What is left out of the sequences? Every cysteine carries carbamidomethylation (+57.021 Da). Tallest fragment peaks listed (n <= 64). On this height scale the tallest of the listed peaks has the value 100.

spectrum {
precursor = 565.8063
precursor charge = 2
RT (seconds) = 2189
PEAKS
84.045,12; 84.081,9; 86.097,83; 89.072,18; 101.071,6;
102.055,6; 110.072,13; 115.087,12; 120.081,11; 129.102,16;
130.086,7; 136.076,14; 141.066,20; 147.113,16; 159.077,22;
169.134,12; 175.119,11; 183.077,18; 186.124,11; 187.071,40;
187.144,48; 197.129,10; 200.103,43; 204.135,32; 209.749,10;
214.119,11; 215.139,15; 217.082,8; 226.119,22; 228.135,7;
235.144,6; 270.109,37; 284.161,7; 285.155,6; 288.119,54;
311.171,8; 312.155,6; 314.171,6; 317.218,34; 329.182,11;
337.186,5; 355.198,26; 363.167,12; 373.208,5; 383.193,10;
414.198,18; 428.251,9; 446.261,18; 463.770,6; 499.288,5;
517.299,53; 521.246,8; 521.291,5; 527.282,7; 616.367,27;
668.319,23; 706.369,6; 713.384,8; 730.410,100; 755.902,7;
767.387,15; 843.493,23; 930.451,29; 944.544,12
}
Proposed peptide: ADTINVAELGK - confident, 99%
Elemental formula: C48H83N13O18
Theoretical neutral mass: 1129.5979 Da
Precursor mass error: +0.1 ppm
Intensity explained: 70%
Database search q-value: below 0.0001
From protein: ABC-type transporter, periplasmic component: FeTfamily (H16_A0759, Q0KDL4)
Residues: 320-330
Measured neutral mass: 1129.598 Da
Explained peaks: 84.045 imm E-H2O; 84.081 imm K-NH3; 86.097 imm L/I; 102.055 imm E; 129.102 y1-H2O; 130.086 y1-NH3; 147.113 y1; 159.077 a2; 186.124 y2-H2O; 187.071 b2; 187.144 int(TI-CO); 197.129 int(TI-H2O); 204.135 y2; 214.119 int(NV); 215.139 int(TI); 217.082 int(DT); 228.135 int(IN); 270.109 b3-H2O; 285.155 int(NVA); 288.119 b3; 311.171 int(TIN-H2O); 314.171 int(AEL); 317.218 y3; 329.182 int(TIN); 383.193 b4-H2O; 414.198 int(NVAE); 428.251 y4-H2O; 446.261 y4; 463.770 y9-H2O(2+); 499.288 y5-H2O; 517.299 y5; 616.367 y6; 668.319 b7-NH3; 713.384 y7-NH3; 730.410 y7; 843.493 y8; 944.544 y9

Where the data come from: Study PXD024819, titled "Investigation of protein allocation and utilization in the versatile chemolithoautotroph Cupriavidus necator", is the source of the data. The analysed material came from Cupriavidus necator H16. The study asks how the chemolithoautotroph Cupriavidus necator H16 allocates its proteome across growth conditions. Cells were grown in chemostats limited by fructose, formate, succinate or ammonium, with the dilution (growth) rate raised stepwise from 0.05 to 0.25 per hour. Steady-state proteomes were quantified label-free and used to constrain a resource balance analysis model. Experimental condition: strain: H16 (DSM 428); genome: GCA_000009285.2; material: whole cells; setting: chemostat steady state; medium: minimal medium, ammonium limitation (fructose carbon source); dilution rate: 0.25 per hour. The proteins underwent trypsin digestion. Acquisition: HCD on Q Exactive HF.